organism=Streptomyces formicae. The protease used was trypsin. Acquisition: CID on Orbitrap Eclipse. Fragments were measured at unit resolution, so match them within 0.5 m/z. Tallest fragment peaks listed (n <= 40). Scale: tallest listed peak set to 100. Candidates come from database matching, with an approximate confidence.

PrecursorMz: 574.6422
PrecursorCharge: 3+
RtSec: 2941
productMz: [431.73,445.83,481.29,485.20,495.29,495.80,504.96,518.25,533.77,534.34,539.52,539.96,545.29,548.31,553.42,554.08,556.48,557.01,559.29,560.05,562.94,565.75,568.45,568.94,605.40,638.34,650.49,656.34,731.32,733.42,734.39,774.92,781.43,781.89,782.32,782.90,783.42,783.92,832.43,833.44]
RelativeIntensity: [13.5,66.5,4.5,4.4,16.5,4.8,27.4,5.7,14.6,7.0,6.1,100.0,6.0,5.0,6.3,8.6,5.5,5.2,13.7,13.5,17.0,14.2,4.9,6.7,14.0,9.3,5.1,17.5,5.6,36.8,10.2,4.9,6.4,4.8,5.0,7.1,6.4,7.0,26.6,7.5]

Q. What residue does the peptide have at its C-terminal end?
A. The residue is arginine (R).

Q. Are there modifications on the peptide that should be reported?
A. Yes. The peptide carries the following: a TMTpro tag on the N-terminus.

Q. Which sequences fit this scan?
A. [+304.2071]-YTSPHVQSITER
Match probability: 0.99
Lower-ranked matches: none close

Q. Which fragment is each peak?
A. 518.25 y4, 605.40 y5, 733.42 y6, 832.43 y7, 485.20 y8++, 533.77 y9++, 656.34 b3, 445.83 b5++, 495.29 b6++, 559.29 b7++, 638.34 b3-H2O, 734.39 y6 iso1, 833.44 y7 iso1

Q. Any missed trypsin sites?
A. Zero.

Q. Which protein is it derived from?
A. Dihydrofolate synthase/folylpolyglutamate synthase (KY5_2728c, A0A291Q898), residues 150 to 161 (other genes whose proteins hold it: 1).